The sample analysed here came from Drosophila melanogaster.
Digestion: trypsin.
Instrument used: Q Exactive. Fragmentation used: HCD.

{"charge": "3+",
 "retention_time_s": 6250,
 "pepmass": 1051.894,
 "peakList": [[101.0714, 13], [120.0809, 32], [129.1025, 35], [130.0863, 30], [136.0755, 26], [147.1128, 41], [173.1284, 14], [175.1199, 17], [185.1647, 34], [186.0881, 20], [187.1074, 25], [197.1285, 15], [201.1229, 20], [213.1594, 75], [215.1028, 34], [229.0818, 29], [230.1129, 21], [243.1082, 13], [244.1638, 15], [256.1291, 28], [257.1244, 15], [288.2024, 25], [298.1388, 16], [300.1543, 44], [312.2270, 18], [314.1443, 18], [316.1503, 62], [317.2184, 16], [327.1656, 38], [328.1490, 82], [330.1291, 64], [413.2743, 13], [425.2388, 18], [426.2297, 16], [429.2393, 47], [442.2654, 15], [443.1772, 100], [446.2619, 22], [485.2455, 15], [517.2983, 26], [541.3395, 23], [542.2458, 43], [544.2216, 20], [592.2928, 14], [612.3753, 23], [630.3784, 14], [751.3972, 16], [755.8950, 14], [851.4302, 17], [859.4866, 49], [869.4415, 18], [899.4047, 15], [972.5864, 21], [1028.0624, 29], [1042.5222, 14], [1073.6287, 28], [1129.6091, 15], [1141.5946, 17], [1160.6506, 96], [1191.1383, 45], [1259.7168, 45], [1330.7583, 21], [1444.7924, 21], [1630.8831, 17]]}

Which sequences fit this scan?
VLVTGAAGTQDQLANAAQNAVSTITQLAEAVK
Match probability: 99%

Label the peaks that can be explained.
y1 at 147.1128 | y3 at 317.2184 | y4 at 446.2619 | y5 at 517.2983 | y6 at 630.3784 | y8 at 859.4866 | y9 at 972.5864 | y10 at 1073.6287 | y11 at 1160.6506 | y12 at 1259.7168 | y13 at 1330.7583 | y14 at 1444.7924 | b2 at 213.1594 | b3 at 312.2270 | b4 at 413.2743 | b6 at 541.3395 | b7 at 612.3753 | b12 at 1141.5946 | y1-H2O at 129.1025 | y1-NH3 at 130.0863 | y4-NH3 at 429.2393 | a2 at 185.1647 | int. TGA at 230.1129 | int. ANA at 257.1244 | int. EAV at 300.1543 | int. AQN at 314.1443 | immonium Q at 101.0714

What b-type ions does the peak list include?
b2, b3, b4, b6, b7 and b12.

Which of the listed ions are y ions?
y1, y3, y4, y5, y6, y8, y9, y10, y11, y12, y13 and y14.

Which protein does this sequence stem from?
Rhea, isoform B (rhea, Q9VSL8), residues 2041 to 2072; number of other genes with the same peptide: 1.